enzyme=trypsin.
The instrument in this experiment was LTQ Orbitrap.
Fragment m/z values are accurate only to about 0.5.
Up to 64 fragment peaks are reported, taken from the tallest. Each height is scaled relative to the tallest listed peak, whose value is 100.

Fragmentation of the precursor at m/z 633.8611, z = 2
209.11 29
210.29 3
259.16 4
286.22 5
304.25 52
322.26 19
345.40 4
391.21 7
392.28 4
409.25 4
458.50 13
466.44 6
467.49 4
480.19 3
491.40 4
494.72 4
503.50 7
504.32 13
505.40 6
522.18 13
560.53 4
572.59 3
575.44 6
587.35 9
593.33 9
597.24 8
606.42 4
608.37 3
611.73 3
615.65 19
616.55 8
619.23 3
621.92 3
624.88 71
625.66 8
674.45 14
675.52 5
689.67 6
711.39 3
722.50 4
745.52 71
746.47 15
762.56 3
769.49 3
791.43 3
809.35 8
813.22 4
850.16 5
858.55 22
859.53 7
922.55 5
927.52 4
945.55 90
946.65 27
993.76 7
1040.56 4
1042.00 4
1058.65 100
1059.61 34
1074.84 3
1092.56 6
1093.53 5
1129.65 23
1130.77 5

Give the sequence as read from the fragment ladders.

Precursor neutral mass is 1265.708 Da (m/z 633.8611, charge state 2+).

Reading the y ions from the C-terminus, with water plus a proton (19.018) as the start:
y ion 458.50: +439.48 = an unresolved gap
y ion 587.35: +128.85 = E
y ion 674.45: +87.10 = S
y ion 745.52: +71.07 = A
y ion 858.55: +113.03 = L/I
y ion 945.55: +87.00 = S
y ion 1058.65: +113.10 = L/I
y ion 1129.65: +71.00 = A
From the last y ion up to MH+: 137.06 = H

b ladder (N-terminus first), start = proton (1.007):
b2 209.11: +208.10 = a gap (could be A + H, in either order)
b3 322.26: +113.15 = L/I
b4 409.25: +86.99 = S
b5 522.18: +112.93 = L/I
b6 593.33: +71.15 = A
b8 809.35: +216.02 = a gap (could be D + T, or E + S, in either order)
b9 922.55: +113.20 = L/I
b11 1092.56: +170.01 = a gap (could be A + V, or G + L/I, in either order)
Mass difference, last b ion to MH+ minus H2O: 156.14 = R

Together the steps give HALSLASEL[170.01]R, with each open stretch written as its mass. L = Leu or Ile.

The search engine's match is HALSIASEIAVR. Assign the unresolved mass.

Gap 170.01 -> AV (170.106)
The whole peptide comes to 1265.709 Da, against 1265.708 measured.

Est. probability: 0.99
Peak labels: b2 (209.11); b3-H2O (304.25); b3 (322.26); b4-H2O (391.21); b4 (409.25); y4 (458.50); b5-H2O (504.32); b5-H2O isotope (505.40); b5 (522.18); b6-H2O (575.44); y5 (587.35); b6 (593.33); p-H2O++ (624.88); y6 (674.45); y6 isotope (675.52); y7 (745.52); y7 isotope (746.47); b8-H2O (791.43); b8 (809.35); y8 (858.55); y8 isotope (859.53); b9 (922.55); y9-H2O (927.52); y9 (945.55); y9 isotope (946.65); y10-H2O (1040.56); y10 (1058.65); y10 isotope (1059.61); b11 (1092.56); y11 (1129.65); y11 isotope (1130.77)